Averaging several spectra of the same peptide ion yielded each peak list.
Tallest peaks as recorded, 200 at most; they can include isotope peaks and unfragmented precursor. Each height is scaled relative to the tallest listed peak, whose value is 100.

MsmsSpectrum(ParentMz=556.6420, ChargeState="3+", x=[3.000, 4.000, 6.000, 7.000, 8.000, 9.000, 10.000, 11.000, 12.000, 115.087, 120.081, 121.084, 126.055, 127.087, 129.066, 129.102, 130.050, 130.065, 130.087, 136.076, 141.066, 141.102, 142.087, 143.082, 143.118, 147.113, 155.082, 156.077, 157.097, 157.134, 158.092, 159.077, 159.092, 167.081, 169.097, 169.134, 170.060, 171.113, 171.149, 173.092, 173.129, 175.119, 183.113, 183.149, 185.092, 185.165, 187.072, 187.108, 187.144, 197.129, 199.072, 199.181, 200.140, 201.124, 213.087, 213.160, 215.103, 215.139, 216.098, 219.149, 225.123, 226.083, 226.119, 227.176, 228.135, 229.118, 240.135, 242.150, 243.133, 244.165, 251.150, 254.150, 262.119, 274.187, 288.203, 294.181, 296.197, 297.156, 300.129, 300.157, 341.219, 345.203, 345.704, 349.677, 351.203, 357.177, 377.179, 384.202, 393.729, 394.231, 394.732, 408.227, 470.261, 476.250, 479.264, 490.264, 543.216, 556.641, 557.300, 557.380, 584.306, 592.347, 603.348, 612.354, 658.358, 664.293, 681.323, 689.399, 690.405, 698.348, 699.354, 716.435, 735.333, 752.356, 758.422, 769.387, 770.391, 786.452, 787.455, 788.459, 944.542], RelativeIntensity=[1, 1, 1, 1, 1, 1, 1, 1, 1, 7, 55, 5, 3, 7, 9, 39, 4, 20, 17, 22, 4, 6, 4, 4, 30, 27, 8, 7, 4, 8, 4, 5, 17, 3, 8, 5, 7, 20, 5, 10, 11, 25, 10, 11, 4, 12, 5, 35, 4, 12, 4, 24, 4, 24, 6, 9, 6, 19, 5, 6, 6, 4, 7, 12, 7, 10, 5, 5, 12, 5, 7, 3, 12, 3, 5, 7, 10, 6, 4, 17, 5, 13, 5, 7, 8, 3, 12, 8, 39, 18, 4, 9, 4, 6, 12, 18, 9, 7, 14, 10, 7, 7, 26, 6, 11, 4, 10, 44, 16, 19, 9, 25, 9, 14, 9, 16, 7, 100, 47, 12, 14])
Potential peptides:
* LLNENNALPPLANFK: firm, 99%
Chemical formula: C76H122N20O22
Explained intensity: 45%
Protein: Phosphoethanolamine transferase EptC (eptC, P0CB39)
Protein positions: 215-229
Organism: Escherichia coli
Fragment annotation: 147.113 (y1); 294.181 (y2); 408.227 (y3); 479.264 (y4); 240.135 (y4^2); 592.347 (y5); 689.399 (y6); 345.203 (y6^2); 786.452 (y7); 393.729 (y7^2); 227.176 (b2); 341.219 (b3); 470.261 (b4); 584.306 (b5); 698.348 (b6); 769.387 (b7); 129.102 (y1-H2O); 130.087 (y1-NH3); 681.323 (b6-NH3); 752.356 (b7-NH3); 199.181 (a2); 556.641 (precursor^3); 300.129 (int. NNA); 357.177 (int. LNE); 120.081 (immonium F); 121.084 (immonium F iso1); 345.704 (y6^2 iso1); 394.231 (y7^2 iso1); 394.732 (y7^2 iso2); 690.405 (y6 iso1); 699.354 (b6 iso1); 770.391 (b7 iso1); 787.455 (y7 iso1); 788.459 (y7 iso2)

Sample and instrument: Taxon: Escherichia coli. Tandem mass spectra were obtained by HCD.